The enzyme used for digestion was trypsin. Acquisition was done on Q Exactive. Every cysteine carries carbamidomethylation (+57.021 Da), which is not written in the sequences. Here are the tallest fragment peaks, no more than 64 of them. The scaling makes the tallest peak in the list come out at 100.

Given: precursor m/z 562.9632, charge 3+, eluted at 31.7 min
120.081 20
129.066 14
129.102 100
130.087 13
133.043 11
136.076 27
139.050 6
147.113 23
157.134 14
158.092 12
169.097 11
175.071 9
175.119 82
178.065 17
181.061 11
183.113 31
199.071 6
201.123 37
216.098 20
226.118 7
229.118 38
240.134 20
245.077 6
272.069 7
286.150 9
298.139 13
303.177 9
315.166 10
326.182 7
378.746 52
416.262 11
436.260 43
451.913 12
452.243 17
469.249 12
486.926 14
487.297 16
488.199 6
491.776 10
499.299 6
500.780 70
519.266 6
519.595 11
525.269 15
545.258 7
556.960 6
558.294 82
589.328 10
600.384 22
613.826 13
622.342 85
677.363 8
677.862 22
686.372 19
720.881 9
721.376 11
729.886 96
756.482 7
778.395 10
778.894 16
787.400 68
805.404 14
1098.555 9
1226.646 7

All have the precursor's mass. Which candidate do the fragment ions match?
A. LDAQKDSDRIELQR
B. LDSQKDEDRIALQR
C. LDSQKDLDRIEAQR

B, LDSQKDEDRIALQR. Counting the matched b and y ions gives 6 for A, 15 for B and 9 for C.

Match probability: 99%
Explained peaks: 175.119 (y1+) | 303.177 (y2+) | 416.262 (y3+) | 487.297 (y4+) | 600.384 (y5+) | 756.482 (y6+) | 378.746 (y6++) | 436.260 (y7++) | 500.780 (y8++) | 558.294 (y9++) | 622.342 (y10++) | 686.372 (y11++) | 729.886 (y12++) | 486.926 (y12+++) | 787.400 (y13++) | 525.269 (y13+++) | 229.118 (b2+) | 158.092 (y1-NH3+) | 286.150 (y2-NH3+) | 491.776 (y8-H2O++) | 1098.555 (y9-NH3+) | 1226.646 (y10-NH3+) | 613.826 (y10-NH3++) | 677.363 (y11-H2O++) | 677.862 (y11-NH3++) | 720.881 (y12-H2O++) | 721.376 (y12-NH3++) | 778.395 (y13-H2O++) | 778.894 (y13-NH3++) | 298.139 (b3-H2O+) | 201.123 (a2+) | 556.960 (p-H2O+++) | 216.098 (SQ internal) | 245.077 (DE internal) | 488.199 (KDED internal)